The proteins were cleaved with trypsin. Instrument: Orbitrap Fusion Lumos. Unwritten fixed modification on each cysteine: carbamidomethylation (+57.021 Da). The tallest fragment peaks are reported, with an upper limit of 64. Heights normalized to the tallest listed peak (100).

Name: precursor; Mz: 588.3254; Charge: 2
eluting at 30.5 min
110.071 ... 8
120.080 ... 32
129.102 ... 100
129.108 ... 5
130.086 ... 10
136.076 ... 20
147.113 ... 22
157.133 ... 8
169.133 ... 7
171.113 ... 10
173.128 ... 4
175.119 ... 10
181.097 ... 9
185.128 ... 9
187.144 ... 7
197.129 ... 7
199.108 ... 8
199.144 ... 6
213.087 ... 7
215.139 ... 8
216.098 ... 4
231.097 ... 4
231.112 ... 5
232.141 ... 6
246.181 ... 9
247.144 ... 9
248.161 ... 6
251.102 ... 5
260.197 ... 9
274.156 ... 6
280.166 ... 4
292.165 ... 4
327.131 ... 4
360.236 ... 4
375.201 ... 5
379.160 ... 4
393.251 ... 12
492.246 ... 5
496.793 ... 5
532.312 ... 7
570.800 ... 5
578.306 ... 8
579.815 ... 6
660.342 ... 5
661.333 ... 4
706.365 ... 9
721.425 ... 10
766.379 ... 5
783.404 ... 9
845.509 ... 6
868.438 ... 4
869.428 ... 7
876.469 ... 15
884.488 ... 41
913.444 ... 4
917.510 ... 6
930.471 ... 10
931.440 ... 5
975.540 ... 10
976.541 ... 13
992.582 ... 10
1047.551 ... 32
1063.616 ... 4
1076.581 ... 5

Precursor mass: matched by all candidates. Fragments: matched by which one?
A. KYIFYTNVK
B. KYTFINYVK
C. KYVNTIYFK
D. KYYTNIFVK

Final answer: D, KYYTNIFVK. Tally of matched b and y ions: 6 for A, 6 for B, 4 for C and 9 for D.

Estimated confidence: 0.99
Marked peaks: 147.11 (y1) | 246.18 (y2) | 393.25 (y3) | 721.43 (y6) | 884.49 (y7) | 1047.55 (y8) | 292.17 (b2) | 783.40 (b6) | 930.47 (b7) | 129.10 (y1-H2O) | 130.09 (y1-NH3) | 274.16 (b2-H2O) | 766.38 (b6-NH3) | 913.44 (b7-NH3) | 579.82 (p-NH3++) | 375.20 (int(NIF)) | 379.16 (int(YTN)) | 492.25 (int(YTNI)) | 120.08 (imm F) | 136.08 (imm Y)